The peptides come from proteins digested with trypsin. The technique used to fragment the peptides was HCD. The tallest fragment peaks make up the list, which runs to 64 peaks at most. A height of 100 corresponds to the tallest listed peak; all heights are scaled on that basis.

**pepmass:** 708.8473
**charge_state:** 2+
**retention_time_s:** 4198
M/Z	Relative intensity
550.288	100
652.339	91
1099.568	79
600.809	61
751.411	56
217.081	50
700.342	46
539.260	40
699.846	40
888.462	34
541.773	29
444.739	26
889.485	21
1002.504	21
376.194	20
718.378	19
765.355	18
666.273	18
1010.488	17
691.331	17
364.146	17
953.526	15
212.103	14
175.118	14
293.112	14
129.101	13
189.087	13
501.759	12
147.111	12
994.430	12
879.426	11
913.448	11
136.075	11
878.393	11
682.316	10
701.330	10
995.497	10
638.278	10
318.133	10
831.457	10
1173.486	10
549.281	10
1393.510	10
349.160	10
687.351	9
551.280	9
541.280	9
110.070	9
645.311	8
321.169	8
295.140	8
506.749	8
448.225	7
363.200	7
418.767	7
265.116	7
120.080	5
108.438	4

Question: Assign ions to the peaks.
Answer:
175.118: y1 +R
376.194: y3 +SN
539.260: y4 +Y
652.339: y5 +L
751.411: y6 +V
888.462: y7 +H
444.739: y7++
1002.504: y8 +N
501.759: y8++
1099.568: y9 +P
550.288: y9++
600.809: y10++ +T
217.081: b2 +SE
318.133: b3 +T
666.273: b6 +PNH
765.355: b7 +V
541.280: y9-H2O++
541.773: y9-NH3++
189.087: a2
699.846: parent-H2O++
700.342: parent-NH3++
212.103: internal-PN
349.160: internal-PNH
110.070: imm H
136.075: imm Y

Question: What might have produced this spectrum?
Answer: SETPNHVLYSNR
Certainty: 99%

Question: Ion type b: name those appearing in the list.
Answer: b2, b3, b6 and b7.

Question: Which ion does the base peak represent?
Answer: The signal at m/z 550.288 is annotated y9++: the last 9 residues (PNHVLYSNR), charge 2+.